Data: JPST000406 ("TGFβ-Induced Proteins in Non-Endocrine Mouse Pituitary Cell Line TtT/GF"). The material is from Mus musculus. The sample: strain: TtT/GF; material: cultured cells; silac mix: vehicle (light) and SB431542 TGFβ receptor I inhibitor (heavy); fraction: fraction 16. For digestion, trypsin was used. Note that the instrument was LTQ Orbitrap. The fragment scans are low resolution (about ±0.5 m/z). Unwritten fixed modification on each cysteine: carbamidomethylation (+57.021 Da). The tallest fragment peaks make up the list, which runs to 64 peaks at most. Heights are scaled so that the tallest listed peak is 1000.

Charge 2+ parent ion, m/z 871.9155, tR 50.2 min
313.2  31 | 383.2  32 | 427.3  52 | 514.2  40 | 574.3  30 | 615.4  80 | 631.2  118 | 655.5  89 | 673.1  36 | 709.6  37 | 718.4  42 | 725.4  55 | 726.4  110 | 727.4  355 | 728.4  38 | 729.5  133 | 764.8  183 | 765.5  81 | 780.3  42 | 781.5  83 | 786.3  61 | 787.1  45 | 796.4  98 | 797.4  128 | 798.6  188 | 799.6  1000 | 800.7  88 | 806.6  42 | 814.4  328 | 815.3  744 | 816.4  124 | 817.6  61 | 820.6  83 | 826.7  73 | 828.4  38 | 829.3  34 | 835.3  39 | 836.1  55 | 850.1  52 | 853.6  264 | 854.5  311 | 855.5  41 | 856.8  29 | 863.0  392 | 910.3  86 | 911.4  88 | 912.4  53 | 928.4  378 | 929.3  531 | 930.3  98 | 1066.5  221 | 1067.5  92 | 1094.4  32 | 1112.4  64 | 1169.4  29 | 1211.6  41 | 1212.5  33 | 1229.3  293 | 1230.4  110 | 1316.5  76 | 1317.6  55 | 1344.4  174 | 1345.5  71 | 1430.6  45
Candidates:
1. LTALDYHNPSGFNCK[Label:13C(6)] (99%)
Chemical formula: C70[13C]6H113N21O24S
Explained intensity: 56%
Protein: RNA transcription, translation and transport factor protein (RTRAF, Q9CQE8)
Residues: 6-20
Taxon: Mus musculus
Neutral mass: 1741.816 Da
Labelled peaks: y(2) = 313.2, y(3) = 427.3, b(5) = 514.2, y(4) = 574.3, y(10)(2+) = 615.4, y(5) = 631.2, y(6) = 718.4, y(12)(2+) = 729.5, y(13)(2+) = 764.8, a(7) = 786.3, b(7) = 814.4, y(7) = 815.3, y(7) M+1 = 816.4, parent-H2O(2+) = 863.0, b(8)-H2O = 910.3, b(8)-NH3 = 911.4, b(8) = 928.4, y(8) = 929.3, y(8) M+1 = 930.3, y(9) = 1066.5, y(9) M+1 = 1067.5, b(10)-H2O = 1094.4, b(10) = 1112.4, b(11) = 1169.4, y(10) = 1229.3, y(10) M+1 = 1230.4, b(12) = 1316.5, b(12) M+1 = 1317.6, y(11) = 1344.4, y(11) M+1 = 1345.5, b(13) = 1430.6